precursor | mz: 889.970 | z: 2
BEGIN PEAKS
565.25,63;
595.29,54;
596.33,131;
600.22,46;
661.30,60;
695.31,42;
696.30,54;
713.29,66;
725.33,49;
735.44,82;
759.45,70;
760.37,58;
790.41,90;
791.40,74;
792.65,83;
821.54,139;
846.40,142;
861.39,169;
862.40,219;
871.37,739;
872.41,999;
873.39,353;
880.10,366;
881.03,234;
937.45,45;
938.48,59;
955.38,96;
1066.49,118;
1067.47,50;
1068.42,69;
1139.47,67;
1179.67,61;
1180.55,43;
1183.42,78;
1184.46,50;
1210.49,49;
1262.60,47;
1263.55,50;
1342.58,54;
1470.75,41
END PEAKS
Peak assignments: 596.33 (y4), 600.22 (b5), 695.31 (b6-H2O), 696.30 (b6-NH3), 713.29 (b6), 725.33 (y5), 821.54 (y13++), 938.48 (y7), 1066.49 (y8), 1067.47 (y8 M+1), 1179.67 (y9), 1180.55 (y9 M+1), 1183.42 (b10), 1184.46 (b10 M+1), 1262.60 (b11-H2O), 1263.55 (b11-NH3), 1342.58 (y10), 1470.75 (y11)
Peptide: HGNQYIQVNEPWK(+4)R(+6)
Confidence: 99%
Formula: C73[13C]6H113[2H]4N25O22
Matched intensity: 22%
Bond coverage: 8 of 13
Organism: Homo sapiens
Measured neutral mass: 1777.925 Da

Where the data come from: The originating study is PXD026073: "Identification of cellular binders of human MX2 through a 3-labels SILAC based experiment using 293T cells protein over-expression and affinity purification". The sample analysed here came from Homo sapiens. The study searches for cellular proteins that bind the interferon-induced antiviral protein MX2 in human 293T cells. Tagged MX2, MX1, the MX2 R11-13A mutant, GFP or GFP fused to the MX2 amino-terminal domain, or empty vector were over-expressed in cells labelled by 3-plex SILAC, affinity purified, pooled and compared by binding protein ratios. Digestion enzyme: trypsin. Spectra from LTQ Orbitrap Velos. Fragment m/z values are accurate only to about 0.5.